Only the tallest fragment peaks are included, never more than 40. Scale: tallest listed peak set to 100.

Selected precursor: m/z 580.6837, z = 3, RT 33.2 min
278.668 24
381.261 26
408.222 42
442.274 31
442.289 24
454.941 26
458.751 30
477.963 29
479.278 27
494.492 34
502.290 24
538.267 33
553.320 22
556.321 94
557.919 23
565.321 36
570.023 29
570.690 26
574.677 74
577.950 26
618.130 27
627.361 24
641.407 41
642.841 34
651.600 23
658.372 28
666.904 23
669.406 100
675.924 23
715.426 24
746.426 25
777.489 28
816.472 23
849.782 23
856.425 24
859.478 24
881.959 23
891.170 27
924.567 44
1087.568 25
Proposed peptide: RTALNLFFKLKNFK [90%]
Modifications: none
Monoisotopic mass: 1739.0246 Da
Intensity explained: 42%
Bonds covered: 6 of 13
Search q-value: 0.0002
Protein: Coatomer subunit alpha (Copa, Q8CIE6)
Residues: 1106-1119
Species: Mus musculus
Precursor neutral mass: 1739.029 Da
Order not shown by the fragments: R1-L4, K9-K11, N12-K14
Annotation:
278.668 24 b5++
381.261 26 ?
408.222 42 y3
442.274 31 b4
442.289 24 ?
454.941 26 ?
458.751 30 ?
477.963 29 ?
479.278 27 ?
494.492 34 ?
502.290 24 ?
538.267 33 ?
553.320 22 ?
556.321 94 b5
557.919 23 ?
565.321 36 ?
570.023 29 ?
570.690 26 ?
574.677 74 precursor-H2O+++
577.950 26 ?
618.130 27 ?
627.361 24 ?
641.407 41 a6
642.841 34 ?
651.600 23 ?
658.372 28 ?
666.904 23 b11++
669.406 100 b6
675.924 23 ?
715.426 24 b12-NH3++
746.426 25 ?
777.489 28 y6
816.472 23 b7
849.782 23 ?
856.425 24 ?
859.478 24 ?
881.959 23 ?
891.170 27 ?
924.567 44 y7
1087.568 25 ?

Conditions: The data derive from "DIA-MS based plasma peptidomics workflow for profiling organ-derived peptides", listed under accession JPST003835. The specimen is from Mus musculus. There was no protease digestion in this experiment. Which instrument? timsTOF HT.